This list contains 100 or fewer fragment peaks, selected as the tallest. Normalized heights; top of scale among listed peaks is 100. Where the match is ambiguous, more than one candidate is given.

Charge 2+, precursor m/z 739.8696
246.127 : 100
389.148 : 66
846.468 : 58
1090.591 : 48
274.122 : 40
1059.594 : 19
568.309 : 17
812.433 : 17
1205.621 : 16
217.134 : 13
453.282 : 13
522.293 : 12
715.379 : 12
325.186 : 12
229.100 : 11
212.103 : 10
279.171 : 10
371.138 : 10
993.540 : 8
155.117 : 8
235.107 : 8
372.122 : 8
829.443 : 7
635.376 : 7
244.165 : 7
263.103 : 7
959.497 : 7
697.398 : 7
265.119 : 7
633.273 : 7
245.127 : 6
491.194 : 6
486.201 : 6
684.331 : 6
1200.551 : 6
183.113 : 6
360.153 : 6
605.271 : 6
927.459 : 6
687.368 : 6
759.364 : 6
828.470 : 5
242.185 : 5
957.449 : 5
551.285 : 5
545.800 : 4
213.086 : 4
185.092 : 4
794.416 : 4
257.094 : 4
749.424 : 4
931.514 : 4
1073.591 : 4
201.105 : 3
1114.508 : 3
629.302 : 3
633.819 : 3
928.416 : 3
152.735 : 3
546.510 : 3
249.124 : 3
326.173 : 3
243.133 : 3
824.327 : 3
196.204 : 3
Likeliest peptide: C[+57.0215]LDPFPNLKDFL
Confidence in the match: 0.99
Share of listed intensity explained: 75%
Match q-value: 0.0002
Neutral mass: 1477.725 Da
Cleavage: one end was not made by the enzyme
Residues whose order the peaks leave open: C1-L2, K9-D10, F11-L12
Interpreted peaks: 185.092 [DP-CO internal], 212.103 [PN internal], 213.086 [DP internal], 217.134 [PF-CO internal], 235.107 [DF-CO internal], 242.185 [LK internal], 245.127 [PF internal], 246.127 [a2], 263.103 [DF internal], 274.122 [b2], 279.171 [y2], 325.186 [PNL internal], 326.173 [LDP internal], 360.153 [DPF internal], 371.138 [b3-H2O], 389.148 [b3], 453.282 [PNLK internal], 486.201 [b4], 522.293 [y4], 545.800 [y9^2], 568.309 [PNLKD internal], 605.271 [a5], 633.273 [b5], 635.376 [y5], 697.398 [PFPNLK internal], 715.379 [PNLKDF internal], 749.424 [y6], 829.443 [y7-NH3], 846.468 [y7], 957.449 [b8], 993.540 [y8], 1090.591 [y9], 1205.621 [y10]

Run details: Derived from Cricetulus griseus. Conditions of this sample: strain: CHO-K1 (monoclonal antibody producing); material: cells; medium: SFM-II; treatment: 37 °C (no shift). Proteolytic enzyme: trypsin. Acquisition details: instrument Orbitrap Eclipse, fragmentation HCD.